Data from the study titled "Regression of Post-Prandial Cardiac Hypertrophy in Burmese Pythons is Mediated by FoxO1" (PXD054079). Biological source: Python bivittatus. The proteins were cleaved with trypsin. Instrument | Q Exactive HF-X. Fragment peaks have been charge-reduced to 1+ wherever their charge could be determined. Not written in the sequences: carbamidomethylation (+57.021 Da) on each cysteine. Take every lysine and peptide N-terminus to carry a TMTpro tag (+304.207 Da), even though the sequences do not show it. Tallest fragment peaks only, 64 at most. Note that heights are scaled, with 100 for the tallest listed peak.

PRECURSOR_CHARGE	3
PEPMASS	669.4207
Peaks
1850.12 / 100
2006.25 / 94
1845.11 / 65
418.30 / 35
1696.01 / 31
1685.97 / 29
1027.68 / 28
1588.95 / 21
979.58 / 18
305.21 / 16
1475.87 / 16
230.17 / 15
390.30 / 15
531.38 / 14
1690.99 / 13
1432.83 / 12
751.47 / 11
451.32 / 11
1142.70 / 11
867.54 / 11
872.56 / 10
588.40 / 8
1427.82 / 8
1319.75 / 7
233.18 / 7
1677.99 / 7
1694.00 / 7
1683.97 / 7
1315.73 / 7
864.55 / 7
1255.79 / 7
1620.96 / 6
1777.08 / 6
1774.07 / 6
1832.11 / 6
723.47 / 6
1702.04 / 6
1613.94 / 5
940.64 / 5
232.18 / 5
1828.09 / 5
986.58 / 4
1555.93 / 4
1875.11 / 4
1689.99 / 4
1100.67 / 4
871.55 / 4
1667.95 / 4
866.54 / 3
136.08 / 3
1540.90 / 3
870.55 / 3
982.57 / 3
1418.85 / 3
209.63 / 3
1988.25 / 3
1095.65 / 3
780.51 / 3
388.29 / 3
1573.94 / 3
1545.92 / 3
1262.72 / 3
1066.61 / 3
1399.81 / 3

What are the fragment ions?
136.08 [Imm-Y]; 305.21 [whole tag]; 390.30 [a1]; 418.30 [b1]; 451.32 [y1]; 531.38 [b2]; 588.40 [b3]; 723.47 [a4]; 751.47 [b4]; 864.55 [b5]; 940.64 [y3]; 979.58 [b6]; 1027.68 [y4]; 1066.61 [b7]; 1142.70 [y5]; 1255.79 [y6]; 1418.85 [y7]; 1475.87 [y8]; 1555.93 [b9]; 1588.95 [y9]; 2006.25 [prec]

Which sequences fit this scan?
ILGYIDSGKK
How sure: very high

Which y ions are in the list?
y1, y3, y4, y5, y6, y7, y8 and y9.